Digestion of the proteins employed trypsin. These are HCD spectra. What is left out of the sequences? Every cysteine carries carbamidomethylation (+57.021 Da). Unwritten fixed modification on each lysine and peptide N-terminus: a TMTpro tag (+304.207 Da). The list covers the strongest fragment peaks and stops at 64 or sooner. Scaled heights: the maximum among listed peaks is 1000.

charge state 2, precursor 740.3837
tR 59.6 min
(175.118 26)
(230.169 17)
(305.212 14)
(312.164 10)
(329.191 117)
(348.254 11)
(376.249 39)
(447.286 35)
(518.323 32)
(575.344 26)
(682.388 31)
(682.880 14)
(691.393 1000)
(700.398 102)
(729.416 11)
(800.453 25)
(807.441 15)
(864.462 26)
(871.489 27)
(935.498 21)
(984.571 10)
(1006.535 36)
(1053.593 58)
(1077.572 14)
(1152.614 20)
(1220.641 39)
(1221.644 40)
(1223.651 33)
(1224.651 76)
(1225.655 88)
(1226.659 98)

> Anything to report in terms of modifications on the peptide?
Yes. To be listed: phosphorylation on S10.

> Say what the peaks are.
mz,ion
175.118,y_1
305.212,tag ion
312.164,y_3-NH3
329.191,y_3
348.254,a_1
376.249,b_1
447.286,b_2
518.323,b_3
575.344,b_4
691.393,parent-H3PO4²⁺
729.416,b_6
800.453,b_7
807.441,y_9-H3PO4
864.462,y_10-H3PO4
871.489,b_8
935.498,y_11-H3PO4
984.571,b_9
1006.535,y_12-H3PO4
1053.593,b_10-H3PO4

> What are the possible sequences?
1) AAAGPGAALS[Phospho]PGR, secure, 99%